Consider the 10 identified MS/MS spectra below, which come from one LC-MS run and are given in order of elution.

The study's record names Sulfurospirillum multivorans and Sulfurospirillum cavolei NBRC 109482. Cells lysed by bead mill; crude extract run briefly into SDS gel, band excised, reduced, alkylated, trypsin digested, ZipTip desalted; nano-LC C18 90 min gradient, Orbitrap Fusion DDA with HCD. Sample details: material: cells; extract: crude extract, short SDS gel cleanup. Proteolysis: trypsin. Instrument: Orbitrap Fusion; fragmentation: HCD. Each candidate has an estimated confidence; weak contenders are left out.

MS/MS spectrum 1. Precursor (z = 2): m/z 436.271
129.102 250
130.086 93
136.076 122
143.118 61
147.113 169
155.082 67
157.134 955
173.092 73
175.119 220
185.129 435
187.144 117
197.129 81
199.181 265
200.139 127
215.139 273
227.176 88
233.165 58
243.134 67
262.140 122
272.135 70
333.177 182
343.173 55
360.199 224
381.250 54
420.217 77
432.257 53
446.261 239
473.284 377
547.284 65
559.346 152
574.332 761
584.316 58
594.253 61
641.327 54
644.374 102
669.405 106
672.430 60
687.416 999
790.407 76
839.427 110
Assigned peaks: y1 175.119, y3 360.199, y4 473.284, y5 574.332, y6 687.416, b2 185.129, y2-17 272.135, y3-17 343.173, y6-18 669.405, b4-18 381.250, a2 157.134, LT-28 internal 187.144, LT-18 internal 197.129, IL-28 internal 199.181, LT internal 215.139, IL internal 227.176
Candidates:
1. AILTLANR, confident, 99%
Protein: HTH domain-containing protein (SMUL_0142, A0AA86AJ05)
Probably mixed in: EALLLADK/2 at m/z 436.76, with y1 147.113, y2 262.140, y3 333.177, y4 446.261, y5 559.346, y6 672.430

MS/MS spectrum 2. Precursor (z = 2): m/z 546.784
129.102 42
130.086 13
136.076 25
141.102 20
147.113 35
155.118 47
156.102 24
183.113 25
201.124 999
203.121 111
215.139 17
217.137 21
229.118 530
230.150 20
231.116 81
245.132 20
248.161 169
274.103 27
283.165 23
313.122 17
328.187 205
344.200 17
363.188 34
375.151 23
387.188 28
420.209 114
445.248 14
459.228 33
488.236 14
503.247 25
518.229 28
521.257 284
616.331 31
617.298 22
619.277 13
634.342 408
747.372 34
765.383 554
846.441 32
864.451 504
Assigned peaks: y1 147.113, y2 248.161, y3 363.188, y4 420.209, y5 521.257, y6 634.342, y7 765.383, y8 864.451, b2 229.118, b3 328.187, b4 459.228, y1-18 129.102, y1-17 130.086, y2-18 230.150, y5-18 503.247, y6-18 616.331, y7-18 747.372, y8-18 846.441, a2 201.124, VM-28 internal 203.121, LT internal 215.139, ML-28 internal 217.137, VM internal 231.116, ML internal 245.132, TGD internal 274.103, IVM internal 344.200, TGDT internal 375.151, LTGD internal 387.188, VMLT internal 445.248
Candidates:
1. DIVMLTGDTK, confident, 99%
Protein: P-type Zn(2+) transporter (SMUL_1016, A0AA86E1Y7)

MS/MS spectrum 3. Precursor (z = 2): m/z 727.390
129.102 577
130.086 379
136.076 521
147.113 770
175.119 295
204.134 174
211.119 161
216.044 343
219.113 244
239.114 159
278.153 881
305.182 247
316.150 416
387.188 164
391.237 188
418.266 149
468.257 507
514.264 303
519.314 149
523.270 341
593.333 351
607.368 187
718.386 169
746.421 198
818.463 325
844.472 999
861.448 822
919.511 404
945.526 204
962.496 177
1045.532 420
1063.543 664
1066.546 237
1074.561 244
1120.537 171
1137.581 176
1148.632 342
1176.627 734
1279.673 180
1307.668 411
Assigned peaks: y1 147.113, y2 278.153, y3 391.237, y5 593.333, b6 746.421, b7 861.448, b8 962.496, b9 1063.543, b10 1176.627, b11 1307.668, y1-18 129.102, y1-17 130.086, b2-17 211.119, b9-18 1045.532, b9-18(2+) 523.270, a10 1148.632, a11 1279.673, prec-18(2+) 718.386, Imm-Y 136.076
Candidates:
1. ARIEYIDTTLMK, confident, 99%
Protein: Aspartokinase (lysC, A0AA86AMN3)

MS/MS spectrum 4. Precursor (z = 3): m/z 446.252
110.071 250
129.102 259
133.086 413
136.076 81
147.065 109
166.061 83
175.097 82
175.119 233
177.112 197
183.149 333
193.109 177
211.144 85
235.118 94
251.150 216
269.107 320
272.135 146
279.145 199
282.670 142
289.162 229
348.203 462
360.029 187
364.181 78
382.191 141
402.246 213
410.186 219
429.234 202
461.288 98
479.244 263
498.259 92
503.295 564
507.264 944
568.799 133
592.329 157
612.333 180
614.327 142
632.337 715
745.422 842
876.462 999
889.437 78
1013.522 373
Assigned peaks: y1 175.119, y2 289.162, y3 402.246, y4 503.295, y5 632.337, y6 745.422, y7 876.462, y8 1013.522, y8(2+) 507.264, y10(2+) 612.333, b2 211.144, b4 461.288, b5 592.329, y2-17 272.135, y5-18 614.327, y8-18(2+) 498.259, a2 183.149, IH internal 251.150, HM internal 269.107, PIH internal 348.203, IHM internal 382.191, PIHM internal 479.244, Imm-H 110.071
Candidates:
1. IPIHMIETINR, confident, 99%
Protein: RNA polymerase sigma factor SigA (rpoD, A0AA86ANB5)

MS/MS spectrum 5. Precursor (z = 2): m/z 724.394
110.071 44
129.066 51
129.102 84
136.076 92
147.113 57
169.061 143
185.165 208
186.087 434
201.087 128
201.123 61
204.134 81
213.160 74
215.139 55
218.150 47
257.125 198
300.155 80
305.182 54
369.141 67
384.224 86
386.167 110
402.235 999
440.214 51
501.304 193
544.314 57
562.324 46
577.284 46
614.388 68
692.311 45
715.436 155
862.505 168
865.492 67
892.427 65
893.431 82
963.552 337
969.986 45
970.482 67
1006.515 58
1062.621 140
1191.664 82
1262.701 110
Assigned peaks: y1 147.113, y2 204.134, y3 305.182, y4 402.235, y5 501.304, y6 614.388, y7 715.436, y8 862.505, y9 963.552, y10 1062.621, y11 1191.664, y12 1262.701, b2 186.087, b3 257.125, b4 386.167, y1-18 129.102, y4-18 384.224, b2-17 169.061, b4-17 369.141, IV-28 internal 185.165, AE internal 201.087, VT internal 201.123, IV internal 213.160, TI internal 215.139, AEV internal 300.155
Candidates:
1. GQAEVTFTIVPTGK, confident, 99%
Protein: Superoxide reductase (SMUL_1334, A0AA86DZA5)

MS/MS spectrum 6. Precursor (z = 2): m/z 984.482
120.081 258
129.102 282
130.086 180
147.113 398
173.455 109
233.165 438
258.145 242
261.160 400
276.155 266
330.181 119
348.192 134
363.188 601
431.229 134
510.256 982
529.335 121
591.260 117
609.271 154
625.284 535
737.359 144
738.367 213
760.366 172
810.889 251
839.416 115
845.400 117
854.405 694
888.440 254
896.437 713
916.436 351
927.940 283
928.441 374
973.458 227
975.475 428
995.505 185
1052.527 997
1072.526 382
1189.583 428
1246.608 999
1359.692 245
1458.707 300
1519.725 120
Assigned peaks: y1 147.113, y2 276.155, y3 363.188, y4 510.256, y5 625.284, y6 738.367, y7 839.416, y8 896.437, y9 995.505, y10 1052.527, y11 1189.583, y12 1246.608, y13 1359.692, y14 1519.725, y14(2+) 760.366, y15(2+) 810.889, y16(2+) 854.405, y17(2+) 927.940, b2 261.160, b3 348.192, b5 609.271, b8 916.436, b9 973.458, b10 1072.526, b14 1458.707, y1-18 129.102, y1-17 130.086, y2-18 258.145, y16-18(2+) 845.400, b3-18 330.181, b4-18 431.229, b5-18 591.260, a2 233.165, a8 888.440, prec-18(2+) 975.475, Imm-F 120.081, y17(2+) 13C 928.441
Candidates:
1. IFSTC(cam)IGHGVGTIDFSEK, confident, 99%

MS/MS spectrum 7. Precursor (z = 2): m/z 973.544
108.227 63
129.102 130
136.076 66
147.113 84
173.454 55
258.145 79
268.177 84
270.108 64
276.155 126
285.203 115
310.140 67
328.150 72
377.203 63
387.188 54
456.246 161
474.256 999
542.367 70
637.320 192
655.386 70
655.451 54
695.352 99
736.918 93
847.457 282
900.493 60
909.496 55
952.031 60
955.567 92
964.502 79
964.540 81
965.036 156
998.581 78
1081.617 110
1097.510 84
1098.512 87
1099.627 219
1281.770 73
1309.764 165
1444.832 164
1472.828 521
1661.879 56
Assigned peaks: y1 147.113, y2 276.155, y3 377.203, y4 474.256, y5 637.320, y7 847.457, y14 1661.879, y15(2+) 909.496, b2 285.203, b8 998.581, b9 1099.627, b11 1309.764, b11(2+) 655.386, b12 1472.828, b12(2+) 736.918, b15(2+) 900.493, y1-18 129.102, y2-18 258.145, y4-18 456.246, b2-17 268.177, b9-18 1081.617, a11 1281.770, a12 1444.832, prec-18(2+) 964.540, prec-17(2+) 965.036, PTE-18 internal 310.140, PTE internal 328.150, Imm-Y 136.076
Candidates:
1. KRPLFENLTPLYPTEK, confident, 99%
Protein: Transcription termination factor Rho (rho, A0AA86AJW6)

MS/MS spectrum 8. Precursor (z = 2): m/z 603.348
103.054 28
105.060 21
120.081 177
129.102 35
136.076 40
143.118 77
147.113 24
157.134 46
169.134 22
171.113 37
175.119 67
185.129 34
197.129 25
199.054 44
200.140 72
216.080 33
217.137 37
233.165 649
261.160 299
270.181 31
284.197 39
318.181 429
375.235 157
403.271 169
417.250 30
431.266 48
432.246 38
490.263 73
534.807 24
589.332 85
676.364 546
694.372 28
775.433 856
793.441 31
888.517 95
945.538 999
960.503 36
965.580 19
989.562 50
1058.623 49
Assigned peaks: y1 175.119, y3 375.235, y4 490.263, y5 589.332, y6 676.364, y7 775.433, y8 888.517, y9 945.538, y10 1058.623, b2 261.160, b3 318.181, b4 431.266, a2 233.165, a4 403.271, LG-28 internal 143.118, LG internal 171.113, GIV internal 270.181, LGI internal 284.197, Imm-F 120.081
Candidates:
1. FLGIVSVDSLR, confident, 99%
Protein: L-proline glycine betaine ABC transport system ATP-binding protein ProV (proV, A0AA86AJD5)

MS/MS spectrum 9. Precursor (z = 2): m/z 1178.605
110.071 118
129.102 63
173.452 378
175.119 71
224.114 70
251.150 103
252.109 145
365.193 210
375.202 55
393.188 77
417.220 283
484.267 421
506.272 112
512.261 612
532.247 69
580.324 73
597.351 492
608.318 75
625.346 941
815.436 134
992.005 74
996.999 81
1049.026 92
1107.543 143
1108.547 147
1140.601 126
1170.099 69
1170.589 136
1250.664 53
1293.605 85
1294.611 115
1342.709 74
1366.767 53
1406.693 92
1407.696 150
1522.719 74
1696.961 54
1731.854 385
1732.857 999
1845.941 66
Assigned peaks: y1 175.119, y3 417.220, y4 532.247, y7 815.436, y9 1107.543, y11 1293.605, y12 1406.693, y15 1731.854, b3 375.202, b4 512.261, b5 625.346, b5-17 608.318, a4 484.267, a5 597.351, NH-28 internal 224.114, HL internal 251.150, NH internal 252.109, INH internal 365.193, Imm-H 110.071, y9 13C 1108.547, y11 13C 1294.611, y12 13C 1407.696
Candidates:
1. FINHLPLDIADYEGLLDQNR, confident, 99%
Protein: NADH-quinone oxidoreductase subunit D (nuoD, A0AA86AIU8)

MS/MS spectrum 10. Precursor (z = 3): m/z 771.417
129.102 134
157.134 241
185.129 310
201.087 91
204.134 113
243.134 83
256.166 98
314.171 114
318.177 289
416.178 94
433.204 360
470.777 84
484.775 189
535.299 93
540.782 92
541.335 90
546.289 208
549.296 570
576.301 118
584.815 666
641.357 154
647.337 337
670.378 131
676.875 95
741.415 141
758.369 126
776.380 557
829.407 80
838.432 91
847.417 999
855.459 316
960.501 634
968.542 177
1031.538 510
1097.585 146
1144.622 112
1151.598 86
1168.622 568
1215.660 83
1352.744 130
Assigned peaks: y2 204.134, y3 318.177, y4 433.204, y5 546.289, y6 647.337, y7 776.380, y8 847.417, y9 960.501, y10 1031.538, y11 1144.622, y12 1215.660, b2 185.129, b5 541.335, b6 670.378, b7 741.415, b8 855.459, b9 968.542, b9(2+) 484.775, b10 1097.585, b10(2+) 549.296, b11 1168.622, b11(2+) 584.815, b12(2+) 641.357, b13 1352.744, b13(2+) 676.875, y1-18 129.102, y4-17 416.178, y7-18 758.369, y8-18 829.407, b8-17 838.432, b10-17(2+) 540.782, b11-17 1151.598, b11-17(2+) 576.301, a2 157.134, EA internal 201.087, IE internal 243.134, ALA internal 256.166, IEA internal 314.171
Candidates:
1. IADKIEANLEALAIAETLDNGK, confident, 99%
Protein: Acetaldehyde dehydrogenase (acoD, A0AA86ANZ3)